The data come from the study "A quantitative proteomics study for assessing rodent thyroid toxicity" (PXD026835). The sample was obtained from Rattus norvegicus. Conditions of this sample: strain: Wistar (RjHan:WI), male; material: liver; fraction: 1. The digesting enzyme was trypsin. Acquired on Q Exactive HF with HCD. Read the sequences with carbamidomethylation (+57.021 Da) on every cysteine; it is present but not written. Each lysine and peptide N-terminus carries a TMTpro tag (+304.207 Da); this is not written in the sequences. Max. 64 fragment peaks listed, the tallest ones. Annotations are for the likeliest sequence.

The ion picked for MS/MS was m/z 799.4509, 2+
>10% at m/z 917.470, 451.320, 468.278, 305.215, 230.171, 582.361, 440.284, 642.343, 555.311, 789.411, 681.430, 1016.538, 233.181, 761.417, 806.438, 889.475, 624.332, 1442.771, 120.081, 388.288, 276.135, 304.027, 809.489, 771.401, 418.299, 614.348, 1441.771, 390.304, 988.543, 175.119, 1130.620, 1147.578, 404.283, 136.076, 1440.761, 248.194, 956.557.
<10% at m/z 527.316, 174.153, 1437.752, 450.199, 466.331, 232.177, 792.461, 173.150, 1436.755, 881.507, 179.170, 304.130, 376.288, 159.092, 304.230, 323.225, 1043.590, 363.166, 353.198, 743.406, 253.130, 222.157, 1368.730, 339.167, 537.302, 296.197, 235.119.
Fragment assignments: y1 +K at 451.320, y2 +M at 582.361, y3 +V at 681.430, y4 +Q at 809.489, y5 +F at 956.557, y6 +S at 1043.590, y7 +S at 1130.620, b1 +Y at 468.278, b2 +S at 555.311, b3 +S at 642.343, b4 +F at 789.411, b5 +Q at 917.470, b6 +V at 1016.538, b7 +M at 1147.578, y4-NH3 at 792.461, b2-H2O at 537.302, b3-H2O at 624.332, b4-H2O at 771.401, a1 at 440.284, a2 at 527.316, a3 at 614.348, a4 at 761.417, a5 at 889.475, a6 at 988.543, internal FQ at 276.135, internal SFQ at 363.166, internal SSFQ at 450.199, imm(F) at 120.081, imm(Y) at 136.076, tag ion at 305.215
Call: YSSFQVMK
Estimated confidence: 99%
Theoretical neutral mass: 1596.8831 Da | Error: +2.6 ppm | Order not fixed by the main ion series: none